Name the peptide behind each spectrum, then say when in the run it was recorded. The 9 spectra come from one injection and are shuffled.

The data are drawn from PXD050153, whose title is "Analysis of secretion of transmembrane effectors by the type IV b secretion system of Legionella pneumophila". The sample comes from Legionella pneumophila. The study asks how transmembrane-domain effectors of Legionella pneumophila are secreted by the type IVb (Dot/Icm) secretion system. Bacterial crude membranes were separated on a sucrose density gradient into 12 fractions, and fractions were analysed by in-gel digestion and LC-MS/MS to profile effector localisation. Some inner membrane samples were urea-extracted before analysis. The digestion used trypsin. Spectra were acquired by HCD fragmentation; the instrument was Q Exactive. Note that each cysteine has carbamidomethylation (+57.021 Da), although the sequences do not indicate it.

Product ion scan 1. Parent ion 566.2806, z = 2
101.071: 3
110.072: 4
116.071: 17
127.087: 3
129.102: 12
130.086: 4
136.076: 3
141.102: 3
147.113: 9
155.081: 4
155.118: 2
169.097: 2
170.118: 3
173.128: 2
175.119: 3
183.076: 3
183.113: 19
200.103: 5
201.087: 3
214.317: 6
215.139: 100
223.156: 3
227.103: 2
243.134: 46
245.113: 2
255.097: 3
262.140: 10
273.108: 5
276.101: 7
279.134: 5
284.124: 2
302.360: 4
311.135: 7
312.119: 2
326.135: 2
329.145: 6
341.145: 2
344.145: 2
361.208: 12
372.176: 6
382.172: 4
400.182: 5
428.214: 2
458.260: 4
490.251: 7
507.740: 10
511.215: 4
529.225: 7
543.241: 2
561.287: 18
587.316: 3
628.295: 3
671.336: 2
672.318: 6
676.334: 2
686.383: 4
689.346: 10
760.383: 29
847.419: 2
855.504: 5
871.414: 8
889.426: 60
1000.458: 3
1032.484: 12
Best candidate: VE(+14.02)EAQAEVDK - 90%
Assignments: 147.11 [y(1)] | 262.14 [y(2)] | 361.21 [y(3)] | 490.25 [y(4)] | 561.29 [y(5)] | 689.35 [y(6)] | 760.38 [y(7)] | 889.43 [y(8)] | 1032.48 [y(9)] | 243.13 [b(2)] | 372.18 [b(3)] | 129.10 [y(1)-H2O] | 130.09 [y(1)-NH3] | 245.11 [y(2)-NH3] | 671.34 [y(6)-H2O] | 672.32 [y(6)-NH3] | 871.41 [y(8)-H2O] | 507.74 [y(9)-H2O^2+] | 215.14 [a(2)] | 183.08 [EA-H2O internal] | 200.10 [AQ internal] | 201.09 [EA internal] | 255.10 [E(+14.02)E-H2O internal] | 273.11 [E(+14.02)E internal] | 311.14 [EAQ-H2O internal] | 326.14 [E(+14.02)EA-H2O internal] | 329.15 [EAQ internal] | 344.15 [E(+14.02)EA internal] | 400.18 [EAQA internal] | 428.21 [QAEV internal] | 101.07 [Imm-Q]
Elution time: 11.4 minutes

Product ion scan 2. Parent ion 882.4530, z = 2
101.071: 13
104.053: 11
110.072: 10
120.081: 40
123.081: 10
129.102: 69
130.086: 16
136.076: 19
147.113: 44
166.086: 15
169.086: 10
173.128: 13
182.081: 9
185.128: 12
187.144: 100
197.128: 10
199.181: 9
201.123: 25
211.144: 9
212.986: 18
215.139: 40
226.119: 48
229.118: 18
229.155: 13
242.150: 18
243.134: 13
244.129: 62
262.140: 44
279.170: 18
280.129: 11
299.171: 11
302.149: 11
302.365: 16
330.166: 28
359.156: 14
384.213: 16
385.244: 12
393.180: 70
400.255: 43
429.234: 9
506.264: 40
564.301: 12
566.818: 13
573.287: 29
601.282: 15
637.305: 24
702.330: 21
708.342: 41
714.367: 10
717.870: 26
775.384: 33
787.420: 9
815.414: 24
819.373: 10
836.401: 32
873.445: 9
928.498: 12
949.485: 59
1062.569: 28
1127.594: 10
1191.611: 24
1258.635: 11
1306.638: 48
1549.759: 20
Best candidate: TIDKDEILQAMIMDK - 99%
Assignments: 147.11 [y(1)] | 262.14 [y(2)] | 393.18 [y(3)] | 506.26 [y(4)] | 637.31 [y(5)] | 708.34 [y(6)] | 836.40 [y(7)] | 949.49 [y(8)] | 1062.57 [y(9)] | 1191.61 [y(10)] | 1306.64 [y(11)] | 717.87 [y(12)^2+] | 1549.76 [y(13)] | 775.38 [y(13)^2+] | 215.14 [b(2)] | 330.17 [b(3)] | 573.29 [b(5)] | 702.33 [b(6)] | 815.41 [b(7)] | 928.50 [b(8)] | 1127.59 [b(10)] | 564.30 [b(10)^2+] | 1258.64 [b(11)] | 129.10 [y(1)-H2O] | 130.09 [y(1)-NH3] | 244.13 [y(2)-H2O] | 819.37 [y(7)-NH3] | 197.13 [b(2)-H2O] | 187.14 [a(2)] | 787.42 [a(7)] | 873.45 [p-H2O^2+] | 201.12 [ID-CO internal] | 229.12 [ID internal] | 242.15 [LQ internal] | 243.13 [EI internal] | 359.16 [DKD internal] | 101.07 [Imm-Q] | 104.05 [Imm-M]
Elution time: 39.5 minutes

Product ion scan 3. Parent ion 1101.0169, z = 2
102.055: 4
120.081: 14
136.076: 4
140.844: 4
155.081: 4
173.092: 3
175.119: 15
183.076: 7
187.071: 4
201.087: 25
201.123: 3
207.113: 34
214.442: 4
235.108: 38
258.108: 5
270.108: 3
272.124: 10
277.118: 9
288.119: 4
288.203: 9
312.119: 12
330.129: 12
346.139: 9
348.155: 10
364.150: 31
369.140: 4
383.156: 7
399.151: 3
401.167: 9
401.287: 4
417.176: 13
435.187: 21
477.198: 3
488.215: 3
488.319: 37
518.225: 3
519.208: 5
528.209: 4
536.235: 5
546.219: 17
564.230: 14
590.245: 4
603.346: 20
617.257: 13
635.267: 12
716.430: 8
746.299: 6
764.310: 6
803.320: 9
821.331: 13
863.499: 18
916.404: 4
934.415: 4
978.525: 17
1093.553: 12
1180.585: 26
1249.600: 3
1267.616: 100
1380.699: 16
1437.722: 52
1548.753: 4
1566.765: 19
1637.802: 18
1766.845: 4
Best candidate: SFEAEAEGISSDDFIDSLLR - 99%
Assignments: 175.12 [y(1)] | 288.20 [y(2)] | 401.29 [y(3)] | 488.32 [y(4)] | 603.35 [y(5)] | 716.43 [y(6)] | 863.50 [y(7)] | 978.53 [y(8)] | 1093.55 [y(9)] | 1180.59 [y(10)] | 1267.62 [y(11)] | 1380.70 [y(12)] | 1437.72 [y(13)] | 1566.77 [y(14)] | 1637.80 [y(15)] | 1766.85 [y(16)] | 235.11 [b(2)] | 364.15 [b(3)] | 435.19 [b(4)] | 564.23 [b(5)] | 635.27 [b(6)] | 764.31 [b(7)] | 821.33 [b(8)] | 934.42 [b(9)] | 1249.60 [y(11)-H2O] | 1548.75 [y(14)-H2O] | 346.14 [b(3)-H2O] | 417.18 [b(4)-H2O] | 546.22 [b(5)-H2O] | 617.26 [b(6)-H2O] | 746.30 [b(7)-H2O] | 803.32 [b(8)-H2O] | 916.40 [b(9)-H2O] | 207.11 [a(2)] | 536.24 [a(5)] | 173.09 [EA-CO internal] | 183.08 [EA-H2O internal] | 187.07 [EG internal] | 201.09 [EA internal] | 201.12 [IS internal] | 258.11 [AEG internal] | 272.12 [AEA internal] | 277.12 [FE internal] | 312.12 [EAE-H2O internal] | 330.13 [EAE internal] | 348.16 [FEA internal] | 401.17 [EAEA internal] | 477.20 [FEAE internal] | 102.06 [Imm-E] | 120.08 [Imm-F]
Elution time: 50.1 minutes

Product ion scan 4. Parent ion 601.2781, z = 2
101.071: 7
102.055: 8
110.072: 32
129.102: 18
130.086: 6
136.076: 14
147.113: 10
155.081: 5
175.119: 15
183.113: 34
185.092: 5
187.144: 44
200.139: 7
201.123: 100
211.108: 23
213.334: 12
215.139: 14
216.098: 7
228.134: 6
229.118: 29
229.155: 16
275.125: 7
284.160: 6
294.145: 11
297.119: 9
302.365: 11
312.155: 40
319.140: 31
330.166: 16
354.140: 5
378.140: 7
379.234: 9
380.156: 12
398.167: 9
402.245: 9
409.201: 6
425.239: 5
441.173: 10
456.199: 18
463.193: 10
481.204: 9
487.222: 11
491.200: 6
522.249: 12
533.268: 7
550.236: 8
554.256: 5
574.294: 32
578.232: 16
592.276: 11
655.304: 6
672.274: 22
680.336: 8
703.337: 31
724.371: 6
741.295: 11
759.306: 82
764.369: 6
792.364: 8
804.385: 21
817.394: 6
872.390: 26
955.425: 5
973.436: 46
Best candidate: EVTLSSEHHY - 99%
Assignments: 319.14 [y(2)] | 456.20 [y(3)] | 672.27 [y(5)] | 759.31 [y(6)] | 380.16 [y(6)^2+] | 872.39 [y(7)] | 973.44 [y(8)] | 487.22 [y(8)^2+] | 229.12 [b(2)] | 330.17 [b(3)] | 741.30 [y(6)-H2O] | 955.43 [y(8)-H2O] | 211.11 [b(2)-H2O] | 312.16 [b(3)-H2O] | 425.24 [b(4)-H2O] | 102.06 [a(1)] | 201.12 [a(2)] | 592.28 [p-H2O^2+] | 187.14 [TL-CO internal] | 215.14 [TL internal] | 275.13 [HH internal] | 354.14 [SEH internal] | 441.17 [SSEH internal] | 491.20 [SEHH internal] | 110.07 [Imm-H] | 136.08 [Imm-Y]
Elution time: 13.2 minutes

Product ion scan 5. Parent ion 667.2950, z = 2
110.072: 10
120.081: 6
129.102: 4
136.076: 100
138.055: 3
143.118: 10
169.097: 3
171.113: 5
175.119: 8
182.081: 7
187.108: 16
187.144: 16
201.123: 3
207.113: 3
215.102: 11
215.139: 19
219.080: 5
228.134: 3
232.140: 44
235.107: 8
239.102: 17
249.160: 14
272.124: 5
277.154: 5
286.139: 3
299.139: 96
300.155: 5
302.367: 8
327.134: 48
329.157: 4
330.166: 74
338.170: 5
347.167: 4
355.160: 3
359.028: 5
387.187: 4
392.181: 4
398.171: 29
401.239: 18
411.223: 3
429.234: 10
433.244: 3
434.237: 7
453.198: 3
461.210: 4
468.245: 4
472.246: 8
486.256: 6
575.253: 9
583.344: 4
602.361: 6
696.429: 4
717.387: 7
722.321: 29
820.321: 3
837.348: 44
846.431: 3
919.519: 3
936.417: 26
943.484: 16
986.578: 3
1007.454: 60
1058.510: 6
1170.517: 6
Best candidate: YYAVDFNNN(+0.98)GR - 99%
Assignments: 175.12 [y(1)] | 232.14 [y(2)] | 347.17 [y(3)] | 461.21 [y(4)] | 575.25 [y(5)] | 722.32 [y(6)] | 837.35 [y(7)] | 936.42 [y(8)] | 1007.45 [y(9)] | 1170.52 [y(10)] | 327.13 [b(2)] | 398.17 [b(3)] | 329.16 [y(3)-H2O] | 820.32 [y(7)-NH3] | 299.14 [a(2)] | 143.12 [AV-CO internal] | 171.11 [AV internal] | 187.11 [VD-CO internal] | 207.11 [YA-CO internal] | 215.10 [VD internal] | 235.11 [YA internal] | 286.14 [AVD internal] | 120.08 [Imm-F] | 136.08 [Imm-Y]
Elution time: 24.4 minutes

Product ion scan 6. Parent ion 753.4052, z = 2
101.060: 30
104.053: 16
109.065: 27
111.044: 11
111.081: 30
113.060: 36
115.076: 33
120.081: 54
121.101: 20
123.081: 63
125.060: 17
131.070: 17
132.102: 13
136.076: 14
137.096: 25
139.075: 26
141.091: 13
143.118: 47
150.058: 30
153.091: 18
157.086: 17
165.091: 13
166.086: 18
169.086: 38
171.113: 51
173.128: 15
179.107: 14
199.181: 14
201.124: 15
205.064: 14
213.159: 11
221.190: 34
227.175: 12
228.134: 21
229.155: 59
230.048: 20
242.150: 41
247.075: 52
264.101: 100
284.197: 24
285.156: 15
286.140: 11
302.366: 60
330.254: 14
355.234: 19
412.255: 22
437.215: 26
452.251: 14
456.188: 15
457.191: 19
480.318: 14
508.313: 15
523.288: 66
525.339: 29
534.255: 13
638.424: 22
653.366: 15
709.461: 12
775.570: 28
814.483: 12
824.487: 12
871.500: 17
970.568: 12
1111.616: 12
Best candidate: AVLQLLADFTGINM - 99%
Assignments: 150.06 [y(1)] | 264.10 [y(2)] | 171.11 [b(2)] | 284.20 [b(3)] | 412.26 [b(4)] | 525.34 [b(5)] | 638.42 [b(6)] | 709.46 [b(7)] | 824.49 [b(8)] | 247.08 [y(2)-NH3] | 508.31 [b(5)-NH3] | 1111.62 [b(11)-H2O] | 143.12 [a(2)] | 285.16 [GIN internal] | 355.23 [LQL internal] | 104.05 [Imm-M] | 120.08 [Imm-F]
Elution time: 50.8 minutes

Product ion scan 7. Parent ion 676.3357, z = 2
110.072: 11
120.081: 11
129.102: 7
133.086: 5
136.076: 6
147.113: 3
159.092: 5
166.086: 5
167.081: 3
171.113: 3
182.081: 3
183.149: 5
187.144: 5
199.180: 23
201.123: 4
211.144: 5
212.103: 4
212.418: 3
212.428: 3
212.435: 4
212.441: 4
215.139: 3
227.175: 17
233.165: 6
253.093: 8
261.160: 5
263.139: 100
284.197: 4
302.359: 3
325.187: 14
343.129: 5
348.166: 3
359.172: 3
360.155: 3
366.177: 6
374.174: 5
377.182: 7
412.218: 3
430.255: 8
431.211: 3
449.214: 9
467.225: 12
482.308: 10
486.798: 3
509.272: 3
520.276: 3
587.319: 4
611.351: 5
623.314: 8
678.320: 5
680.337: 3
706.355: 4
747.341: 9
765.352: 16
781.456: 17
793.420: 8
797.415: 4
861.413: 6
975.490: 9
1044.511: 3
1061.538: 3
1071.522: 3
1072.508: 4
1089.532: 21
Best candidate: HDITPNSPLNPF - 99%
Assignments: 166.09 [y(1)] | 263.14 [y(2)] | 377.18 [y(3)] | 587.32 [y(5)] | 253.09 [b(2)] | 366.18 [b(3)] | 467.23 [b(4)] | 678.32 [b(6)] | 765.35 [b(7)] | 975.49 [b(9)] | 1089.53 [b(10)] | 359.17 [y(3)-H2O] | 360.16 [y(3)-NH3] | 348.17 [b(3)-H2O] | 449.21 [b(4)-H2O] | 747.34 [b(7)-H2O] | 374.17 [b(7)-H2O^2+] | 1071.52 [b(10)-H2O] | 1072.51 [b(10)-NH3] | 1061.54 [a(10)] | 183.15 [PL-CO internal] | 187.14 [IT-CO internal] | 211.14 [PL internal] | 212.10 [PN internal] | 215.14 [IT internal] | 325.19 [PLN internal] | 412.22 [NSPL internal] | 509.27 [PNSPL internal] | 623.31 [PNSPLN internal] | 110.07 [Imm-H] | 120.08 [Imm-F]
Elution time: 34.8 minutes

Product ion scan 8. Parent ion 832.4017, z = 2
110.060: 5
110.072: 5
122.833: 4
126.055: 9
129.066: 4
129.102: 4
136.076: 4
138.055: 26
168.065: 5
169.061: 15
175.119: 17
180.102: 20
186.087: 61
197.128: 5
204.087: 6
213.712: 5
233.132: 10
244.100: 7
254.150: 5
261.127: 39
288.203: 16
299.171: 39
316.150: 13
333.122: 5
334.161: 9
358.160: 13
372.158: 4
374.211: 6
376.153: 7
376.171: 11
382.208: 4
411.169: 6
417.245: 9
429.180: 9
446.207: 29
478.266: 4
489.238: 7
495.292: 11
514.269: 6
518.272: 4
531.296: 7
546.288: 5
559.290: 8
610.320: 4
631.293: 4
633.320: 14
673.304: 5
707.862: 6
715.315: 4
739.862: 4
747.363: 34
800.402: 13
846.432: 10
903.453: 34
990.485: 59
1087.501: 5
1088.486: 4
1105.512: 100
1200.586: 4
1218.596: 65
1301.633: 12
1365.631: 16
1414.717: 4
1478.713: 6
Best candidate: GQLM(+15.99)IDSGVNSEEIR - 99%
Assignments: 175.12 [y(1)] | 288.20 [y(2)] | 417.25 [y(3)] | 546.29 [y(4)] | 633.32 [y(5)] | 747.36 [y(6)] | 846.43 [y(7)] | 903.45 [y(8)] | 990.49 [y(9)] | 1105.51 [y(10)] | 1218.60 [y(11)] | 1365.63 [y(12)] | 1478.71 [y(13)] | 739.86 [y(13)^2+] | 186.09 [b(2)] | 299.17 [b(3)] | 446.21 [b(4)] | 559.29 [b(5)] | 1087.50 [y(10)-H2O] | 1088.49 [y(10)-NH3] | 1200.59 [y(11)-H2O] | 1301.63 [y(12)-CH4SO] | 1414.72 [y(13)-CH4SO] | 707.86 [y(13)-CH4SO^2+] | 169.06 [b(2)-NH3] | 382.21 [b(4)-CH4SO] | 429.18 [b(4)-NH3] | 495.29 [b(5)-CH4SO] | 610.32 [b(6)-CH4SO] | 531.30 [a(5)] | 800.40 [p-CH4SO^2+] | 233.13 [LM(+15.99)-CO internal] | 261.13 [LM(+15.99) internal] | 316.15 [IDS internal] | 374.21 [LM(+15.99)I internal] | 376.15 [M(+15.99)ID internal] | 489.24 [LM(+15.99)ID internal]
Elution time: 24.8 minutes

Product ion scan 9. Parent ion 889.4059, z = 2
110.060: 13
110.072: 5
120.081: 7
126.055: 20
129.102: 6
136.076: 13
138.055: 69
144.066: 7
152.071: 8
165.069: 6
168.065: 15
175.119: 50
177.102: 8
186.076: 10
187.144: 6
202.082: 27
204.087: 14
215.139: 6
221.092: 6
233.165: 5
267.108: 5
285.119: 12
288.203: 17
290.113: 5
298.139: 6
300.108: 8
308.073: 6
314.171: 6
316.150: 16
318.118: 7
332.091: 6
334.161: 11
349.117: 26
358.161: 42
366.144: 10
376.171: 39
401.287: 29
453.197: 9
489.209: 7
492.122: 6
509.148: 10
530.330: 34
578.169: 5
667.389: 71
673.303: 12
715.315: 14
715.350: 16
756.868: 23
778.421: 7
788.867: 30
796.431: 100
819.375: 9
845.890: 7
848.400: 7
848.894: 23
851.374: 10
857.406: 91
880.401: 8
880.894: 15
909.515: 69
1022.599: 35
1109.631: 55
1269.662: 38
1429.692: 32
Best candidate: SNM(+15.99)CCSLIEHELIR - 99%
Assignments: 175.12 [y(1)] | 288.20 [y(2)] | 401.29 [y(3)] | 530.33 [y(4)] | 667.39 [y(5)] | 796.43 [y(6)] | 909.52 [y(7)] | 1022.60 [y(8)] | 1109.63 [y(9)] | 1269.66 [y(10)] | 1429.69 [y(11)] | 715.35 [y(11)^2+] | 788.87 [y(12)^2+] | 845.89 [y(13)^2+] | 202.08 [b(2)] | 349.12 [b(3)] | 509.15 [b(4)] | 778.42 [y(6)-H2O] | 756.87 [y(12)-CH4SO^2+] | 285.12 [b(3)-CH4SO] | 332.09 [b(3)-NH3] | 492.12 [b(4)-NH3] | 857.41 [p-CH4SO^2+] | 880.40 [p-H2O^2+] | 880.89 [p-NH3^2+] | 267.11 [EH internal] | 308.07 [M(+15.99)C internal] | 110.07 [Imm-H]
Elution time: 28.1 minutes